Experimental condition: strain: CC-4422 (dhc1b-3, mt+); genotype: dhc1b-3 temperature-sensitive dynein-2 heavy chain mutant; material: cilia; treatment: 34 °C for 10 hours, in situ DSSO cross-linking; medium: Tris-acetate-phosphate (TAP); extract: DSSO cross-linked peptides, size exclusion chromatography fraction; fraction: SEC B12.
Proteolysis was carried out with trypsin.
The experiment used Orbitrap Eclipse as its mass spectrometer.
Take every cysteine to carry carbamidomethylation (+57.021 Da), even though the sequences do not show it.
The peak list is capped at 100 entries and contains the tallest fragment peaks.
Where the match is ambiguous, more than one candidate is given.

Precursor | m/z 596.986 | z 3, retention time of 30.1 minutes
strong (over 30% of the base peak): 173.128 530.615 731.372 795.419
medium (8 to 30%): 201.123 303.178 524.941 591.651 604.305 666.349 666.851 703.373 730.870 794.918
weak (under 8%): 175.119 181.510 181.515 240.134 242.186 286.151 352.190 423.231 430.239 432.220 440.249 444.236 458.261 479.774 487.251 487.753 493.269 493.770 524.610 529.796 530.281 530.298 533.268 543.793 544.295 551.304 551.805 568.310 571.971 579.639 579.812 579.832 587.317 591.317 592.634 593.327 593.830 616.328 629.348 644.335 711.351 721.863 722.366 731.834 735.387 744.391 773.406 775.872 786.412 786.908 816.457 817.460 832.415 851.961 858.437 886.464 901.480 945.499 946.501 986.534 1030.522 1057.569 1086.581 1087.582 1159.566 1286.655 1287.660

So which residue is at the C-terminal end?
R = arginine.

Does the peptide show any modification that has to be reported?
None to report.

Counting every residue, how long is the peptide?
The peptide is 15 residues long.

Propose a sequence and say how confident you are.
#1 SIKETEREIVATEQR: 0.99

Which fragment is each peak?
175.119: y1, 303.178: y2, 432.220: y3, 533.268: y4, 604.305: y5, 703.373: y6, 352.190: y6²⁺, 816.457: y7, 945.499: y8, 551.304: y9²⁺, 666.349: y11²⁺, 730.870: y12²⁺, 794.918: y13²⁺, 530.281: y13³⁺, 201.123: b2, 458.261: b4, 487.251: b8²⁺, 1086.581: b9, 543.793: b9²⁺, 593.327: b10²⁺, 286.151: y2-NH3, 721.863: y12-H2O²⁺, 786.412: y13-NH3²⁺, 440.249: b4-H2O, 173.128: a2, 591.317: prec-NH3³⁺, 591.651: prec-NH3³⁺ 13C, 786.908: y13-NH3²⁺ 13C